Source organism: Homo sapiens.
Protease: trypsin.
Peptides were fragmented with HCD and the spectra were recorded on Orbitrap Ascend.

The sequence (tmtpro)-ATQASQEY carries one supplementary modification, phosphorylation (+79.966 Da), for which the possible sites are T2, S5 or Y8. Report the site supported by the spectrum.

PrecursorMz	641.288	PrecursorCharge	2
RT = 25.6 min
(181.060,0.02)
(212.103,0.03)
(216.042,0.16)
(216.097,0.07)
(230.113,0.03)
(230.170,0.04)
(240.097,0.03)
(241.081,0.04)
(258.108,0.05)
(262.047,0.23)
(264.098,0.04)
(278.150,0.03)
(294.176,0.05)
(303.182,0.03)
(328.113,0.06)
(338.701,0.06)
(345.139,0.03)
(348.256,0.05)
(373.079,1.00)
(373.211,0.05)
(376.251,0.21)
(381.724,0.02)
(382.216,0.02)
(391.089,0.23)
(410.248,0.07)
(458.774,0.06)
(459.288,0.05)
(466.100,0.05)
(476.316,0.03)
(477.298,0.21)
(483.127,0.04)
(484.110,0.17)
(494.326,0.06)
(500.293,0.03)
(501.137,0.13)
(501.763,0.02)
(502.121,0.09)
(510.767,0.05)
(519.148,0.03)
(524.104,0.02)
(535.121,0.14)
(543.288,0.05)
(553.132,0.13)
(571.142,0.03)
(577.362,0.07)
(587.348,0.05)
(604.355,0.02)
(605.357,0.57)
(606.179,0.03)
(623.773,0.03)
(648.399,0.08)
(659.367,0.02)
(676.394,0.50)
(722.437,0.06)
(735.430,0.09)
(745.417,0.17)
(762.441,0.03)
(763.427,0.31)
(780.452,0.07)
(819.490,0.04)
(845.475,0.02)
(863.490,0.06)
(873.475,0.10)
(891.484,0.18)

The modification resides on Y8; written in full, (tmtpro)-ATQASQEY(ph). With the modification on Y8 there is a fit to y1+ at 262.047, y2+ at 391.089 and b5+ at 763.427; with it on S5 there is not. Evidence: b3+ at 605.357, b4+ at 676.394 and b5+ at 763.427. Fits Y8. Does not fit T2.

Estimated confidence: very strong
Peaks accounted for: 262.047: y1+, 391.089: y2+, 519.148: y3+, 606.179: y4+, 376.251: b1+, 477.298: b2+, 605.357: b3+, 676.394: b4+, 763.427: b5+, 891.484: b6+, 373.079: y2-H2O+, 501.137: y3-H2O+, 502.121: y3-NH3+, 459.288: b2-H2O+, 587.348: b3-H2O+, 659.367: b4-NH3+, 745.417: b5-H2O+, 873.475: b6-H2O+, 348.256: a1+, 577.362: a3+, 648.399: a4+, 735.430: a5+, 863.490: a6+, 212.103: internal TQ-H2O, 216.097: internal SQ, 230.113: internal TQ, 240.097: internal QE-H2O, 258.108: internal QE, 345.139: internal SQE, 216.042: immonium Y(ph)